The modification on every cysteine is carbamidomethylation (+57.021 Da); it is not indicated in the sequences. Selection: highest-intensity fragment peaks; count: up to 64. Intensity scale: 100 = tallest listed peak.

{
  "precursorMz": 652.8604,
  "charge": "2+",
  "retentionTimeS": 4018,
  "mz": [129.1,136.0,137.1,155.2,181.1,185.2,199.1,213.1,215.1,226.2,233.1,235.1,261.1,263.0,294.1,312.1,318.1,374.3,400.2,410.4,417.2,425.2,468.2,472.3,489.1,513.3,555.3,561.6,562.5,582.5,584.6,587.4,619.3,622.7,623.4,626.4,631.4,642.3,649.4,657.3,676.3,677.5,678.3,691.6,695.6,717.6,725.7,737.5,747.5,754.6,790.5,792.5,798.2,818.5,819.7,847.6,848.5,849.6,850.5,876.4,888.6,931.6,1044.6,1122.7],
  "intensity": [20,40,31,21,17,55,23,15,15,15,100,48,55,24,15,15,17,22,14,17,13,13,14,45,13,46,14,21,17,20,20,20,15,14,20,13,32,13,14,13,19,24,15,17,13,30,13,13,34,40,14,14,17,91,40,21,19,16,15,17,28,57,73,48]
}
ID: FILLACDGLFK[Label:13C(6)15N(2)] - 0.99
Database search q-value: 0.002
Organism: Homo sapiens
Assigned peaks: 233.1 = a2 | 818.5 = y7 | 1044.6 = y9 | 931.6 = y8 | 261.1 = b2 | 472.3 = y4 | 747.5 = y6 | 374.3 = b3 | 155.2 = y1 | 587.4 = y5

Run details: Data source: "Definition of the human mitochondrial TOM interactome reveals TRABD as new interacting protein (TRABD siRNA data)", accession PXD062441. The sample was obtained from Homo sapiens. SILAC-labelled HEK293 Flp-In T-REx cells, siRNA knockdown for 72 h, equal lysate amounts mixed, urea lysis, reduction/alkylation, tryptic in-solution digestion; Vanquish Neo UHPLC coupled to Orbitrap Ascend Tribrid. Sample details: strain: HEK293 Flp-In T-REx; material: whole cell lysate; medium: SILAC DMEM high glucose with 10% dialyzed FBS; time: 72 h after siRNA transfection; silac mix: TRABD siRNA versus non-targeting siRNA. Proteolysis: trypsin. For these measurements the instrument was Orbitrap Ascend and fragmentation was done by HCD. Fragment masses are of low resolution, good to about 0.5 m/z.